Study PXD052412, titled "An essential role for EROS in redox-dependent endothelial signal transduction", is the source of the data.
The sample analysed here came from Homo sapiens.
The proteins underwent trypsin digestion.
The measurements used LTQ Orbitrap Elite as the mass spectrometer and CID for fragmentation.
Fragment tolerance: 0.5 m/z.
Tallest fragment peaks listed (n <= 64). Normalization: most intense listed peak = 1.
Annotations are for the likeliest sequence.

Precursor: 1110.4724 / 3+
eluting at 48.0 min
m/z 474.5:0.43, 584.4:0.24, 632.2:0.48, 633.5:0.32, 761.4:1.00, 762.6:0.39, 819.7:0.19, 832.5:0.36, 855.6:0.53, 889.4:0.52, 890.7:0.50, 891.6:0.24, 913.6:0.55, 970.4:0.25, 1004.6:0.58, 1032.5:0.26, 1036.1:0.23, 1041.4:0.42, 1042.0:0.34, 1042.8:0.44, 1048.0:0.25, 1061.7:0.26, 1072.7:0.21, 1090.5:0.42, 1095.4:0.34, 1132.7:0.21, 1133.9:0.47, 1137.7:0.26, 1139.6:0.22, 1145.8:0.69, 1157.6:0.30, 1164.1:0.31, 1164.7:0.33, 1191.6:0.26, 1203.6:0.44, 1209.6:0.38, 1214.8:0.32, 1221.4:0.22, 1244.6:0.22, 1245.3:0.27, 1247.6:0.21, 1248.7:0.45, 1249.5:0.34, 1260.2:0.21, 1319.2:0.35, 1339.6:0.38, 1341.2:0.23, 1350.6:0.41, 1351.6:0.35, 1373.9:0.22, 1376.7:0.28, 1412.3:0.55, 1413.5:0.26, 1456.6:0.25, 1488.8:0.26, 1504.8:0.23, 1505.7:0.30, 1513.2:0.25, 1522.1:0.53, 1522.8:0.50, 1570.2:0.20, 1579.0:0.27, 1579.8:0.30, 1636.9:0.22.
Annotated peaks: 474.5 (y4), 632.2 (y6 +AS), 761.4 (y7 +E), 832.5 (y8 +A), 889.4 (y9 +G), 1004.6 (y10 +N[Deamidated]), 1248.7 (y12 +DE), 1376.7 (y13 +Q), 1505.7 (y14 +E), 1245.3 (y23(2+)), 855.6 (b16(2+)), 1221.4 (b22(2+)), 1488.8 (y14-NH3), 1191.6 (b12-H2O), 1032.5 (b19-H2O(2+)), 1041.4 (b19(2+) or b10), 1209.6 (b12 or y22(2+)), 762.6 (y7 isotope)
Peptide: TAM[Oxidation]STPHVAEPAENEQDEQDEN[Deamidated]GAEASADLR
Chance of being right: 0.50
Lower-ranked matches: TAM[Oxidation]STPHVAEPAEN[Deamidated]EQDEQDENGAEASADLR (confidence 0.25); TAM[Oxidation]STPHVAEPAENEQDEQ[Deamidated]DENGAEASADLR (confidence 0.10); TAM[Oxidation]STPHVAEPAENEQ[Deamidated]DEQDENGAEASADLR (confidence 0.05)